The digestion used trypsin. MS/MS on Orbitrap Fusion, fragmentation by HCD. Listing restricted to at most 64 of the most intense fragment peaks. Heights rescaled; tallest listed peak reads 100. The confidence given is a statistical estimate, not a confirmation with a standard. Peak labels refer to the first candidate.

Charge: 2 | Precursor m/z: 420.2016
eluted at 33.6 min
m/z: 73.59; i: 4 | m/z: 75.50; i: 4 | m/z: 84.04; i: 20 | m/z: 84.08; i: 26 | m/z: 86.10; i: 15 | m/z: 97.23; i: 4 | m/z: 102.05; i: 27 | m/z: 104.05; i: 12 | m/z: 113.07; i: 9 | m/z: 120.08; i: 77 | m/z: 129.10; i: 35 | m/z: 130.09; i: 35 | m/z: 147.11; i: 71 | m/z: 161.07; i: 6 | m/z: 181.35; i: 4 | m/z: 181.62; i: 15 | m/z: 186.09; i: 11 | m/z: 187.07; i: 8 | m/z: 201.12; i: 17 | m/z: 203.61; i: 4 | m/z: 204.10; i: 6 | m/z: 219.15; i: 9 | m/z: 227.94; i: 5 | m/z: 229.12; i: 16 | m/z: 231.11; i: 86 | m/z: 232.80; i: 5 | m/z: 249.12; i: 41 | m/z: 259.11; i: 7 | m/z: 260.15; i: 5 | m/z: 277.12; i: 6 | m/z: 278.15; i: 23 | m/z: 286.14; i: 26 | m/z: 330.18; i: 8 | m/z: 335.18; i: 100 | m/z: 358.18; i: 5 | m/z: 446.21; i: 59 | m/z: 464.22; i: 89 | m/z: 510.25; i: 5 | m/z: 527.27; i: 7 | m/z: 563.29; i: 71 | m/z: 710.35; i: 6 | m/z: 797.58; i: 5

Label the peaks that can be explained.
84.04  imm(E-H2O)
84.08  imm(K-NH3)
102.05  a1
104.05  imm(M)
120.08  imm(F)
129.10  y1-H2O
130.09  y1-NH3
147.11  y1
187.07  internal EG
201.12  internal VE-CO
229.12  internal VE
249.12  a2
259.11  b2-H2O
277.12  b2
278.15  y2
286.14  internal VEG
335.18  y3
358.18  b3-H2O
446.21  y4-H2O
464.22  y4
563.29  y5
710.35  y6

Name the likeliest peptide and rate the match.
EFVEGMK (99%)

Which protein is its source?
ATP-citrate synthase beta chain protein 1 (ACLB-1, Q9C522), residues 471 to 477; the same sequence is also encoded elsewhere (other genes: 4).

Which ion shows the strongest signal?
That peak, m/z 335.18, is y3: the last 3 residues (GMK), charge 1+.

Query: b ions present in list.
b2.

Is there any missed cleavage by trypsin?
Count: 0.